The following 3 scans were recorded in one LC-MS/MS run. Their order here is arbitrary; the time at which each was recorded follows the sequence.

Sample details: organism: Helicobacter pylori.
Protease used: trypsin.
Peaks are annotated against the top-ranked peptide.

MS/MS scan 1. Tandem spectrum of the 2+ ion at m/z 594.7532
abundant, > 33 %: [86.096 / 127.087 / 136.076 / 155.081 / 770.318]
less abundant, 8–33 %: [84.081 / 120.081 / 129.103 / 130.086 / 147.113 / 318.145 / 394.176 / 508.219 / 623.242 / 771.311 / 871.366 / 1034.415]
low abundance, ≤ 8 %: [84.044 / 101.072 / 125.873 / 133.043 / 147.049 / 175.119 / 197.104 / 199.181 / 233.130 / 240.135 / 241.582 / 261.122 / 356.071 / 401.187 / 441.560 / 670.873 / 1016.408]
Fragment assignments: y1 at 147.11, y3 at 394.18, y4 at 508.22, y5 at 623.24, y6 at 770.32, y7 at 871.37, y8 at 1034.42, b2 at 155.08, b3 at 318.15, y1-H2O at 129.10, y1-NH3 at 130.09, y8-H2O at 1016.41, b4-H2O at 401.19, a2 at 127.09, int(PY-CO) at 233.13, int(PY) at 261.12, imm K-NH3 at 84.08, imm F at 120.08, imm C(cam) at 133.04, imm Y at 136.08
Assignment: GPYTFN(deam)NC(cam)SK
P(correct): 95%
Retention time: 62.6 min

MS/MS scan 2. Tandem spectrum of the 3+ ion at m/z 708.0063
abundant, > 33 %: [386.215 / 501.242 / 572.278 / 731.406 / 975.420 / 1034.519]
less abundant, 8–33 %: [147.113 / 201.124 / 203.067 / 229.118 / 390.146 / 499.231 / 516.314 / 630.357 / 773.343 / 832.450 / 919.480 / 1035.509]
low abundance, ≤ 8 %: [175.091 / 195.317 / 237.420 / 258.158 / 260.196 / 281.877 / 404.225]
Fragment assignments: y1 at 147.11, y2 at 260.20, y5 at 516.31, y6 at 630.36, y7 at 731.41, y8 at 832.45, y9 at 919.48, y10 at 1034.52, b2 at 258.16, b3 at 386.22, b4 at 501.24, b5 at 572.28, b7 at 773.34, b9 at 975.42, int(DL-CO) at 201.12, int(SD) at 203.07, int(DL) at 229.12
Assignment: RTQN(deam)ASNSDLDSTTNANALK
P(correct): 90%
Lower-ranked matches: RTQ(deam)NASNSDLDSTTNANALK 5%
Retention time: 54.3 min

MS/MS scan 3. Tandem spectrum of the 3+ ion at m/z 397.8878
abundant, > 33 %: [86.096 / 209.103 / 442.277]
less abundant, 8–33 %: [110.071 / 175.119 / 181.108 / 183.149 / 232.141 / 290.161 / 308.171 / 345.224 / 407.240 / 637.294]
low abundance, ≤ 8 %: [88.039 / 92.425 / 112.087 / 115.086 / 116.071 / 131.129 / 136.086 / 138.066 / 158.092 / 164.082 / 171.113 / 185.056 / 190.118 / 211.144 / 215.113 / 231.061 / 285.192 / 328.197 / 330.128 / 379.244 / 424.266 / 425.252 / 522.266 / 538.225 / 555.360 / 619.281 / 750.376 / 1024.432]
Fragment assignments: y1 at 175.12, y2 at 232.14, y3 at 345.22, y4 at 442.28, y5 at 555.36, b2 at 209.10, b3 at 308.17, b4 at 407.24, b5 at 522.27, b6 at 637.29, b7 at 750.38, y1-NH3 at 158.09, y2-NH3 at 215.11, y3-NH3 at 328.20, y4-H2O at 424.27, y4-NH3 at 425.25, b3-H2O at 290.16, b6-H2O at 619.28, a2 at 181.11, a4 at 379.24, int(AV) at 171.11, int(LP-CO) at 183.15, int(LP) at 211.14, int(N(deam)D) at 231.06, int(VN(deam)D) at 330.13, imm L/I at 86.10, imm D at 88.04, imm H at 110.07, imm R-NH3 at 112.09
Assignment: HAVVN(deam)DLPLGR
P(correct): 99%
Retention time: 110.4 min